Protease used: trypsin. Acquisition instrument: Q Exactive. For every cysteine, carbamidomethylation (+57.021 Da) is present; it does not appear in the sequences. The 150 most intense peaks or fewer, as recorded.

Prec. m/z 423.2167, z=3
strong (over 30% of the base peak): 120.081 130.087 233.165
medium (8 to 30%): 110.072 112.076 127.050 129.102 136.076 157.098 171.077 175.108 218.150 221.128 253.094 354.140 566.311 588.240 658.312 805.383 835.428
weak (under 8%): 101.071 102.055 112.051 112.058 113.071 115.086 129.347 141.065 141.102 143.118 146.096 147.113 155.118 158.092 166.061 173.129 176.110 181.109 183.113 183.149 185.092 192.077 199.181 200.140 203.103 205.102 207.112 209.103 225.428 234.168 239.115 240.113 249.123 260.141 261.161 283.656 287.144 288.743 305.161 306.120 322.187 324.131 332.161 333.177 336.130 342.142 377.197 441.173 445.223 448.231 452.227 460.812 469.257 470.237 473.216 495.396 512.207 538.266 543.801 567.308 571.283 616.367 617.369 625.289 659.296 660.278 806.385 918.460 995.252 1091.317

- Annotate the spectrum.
  - immonium H, 110.072
- immonium F, 120.081
- y1-18, 129.102
- y1-17, 130.087
- y1, 147.113
- a2, 175.108
- a2 M+1, 176.110
- b2-18, 185.092
- y2-18, 200.140
- b2, 203.103
- y2, 218.150
- int(TF-28), 221.128
- int(FI-28), 233.165
- int(FI-28) M+1, 234.168
- int(TH), 239.115
- int(TF), 249.123
- int(HD), 253.094
- int(FI), 261.161
- int(HDA), 324.131
- b3-18, 332.161
- y3, 333.177
- int(THD-18), 336.130
- int(THD), 354.140
- int(STHD), 441.173
- y4-18, 452.227
- y4, 470.237
- int(FSTH), 473.216
- y5, 571.283
- y6, 658.312
- y7, 805.383
- y7 M+1, 806.385
- y8, 918.460

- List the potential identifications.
  TTFIFSTHDAK, very strong, 99%

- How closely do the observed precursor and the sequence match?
  Theoretical m/z 423.2154; mass error +3.0 ppm.

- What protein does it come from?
  ABC transporter domain-containing protein (HMPREF9195_02079, A0AA87NKK6, Treponema medium), residues 216 to 226; number of other genes with the same peptide: 1.

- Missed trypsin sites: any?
  It has none.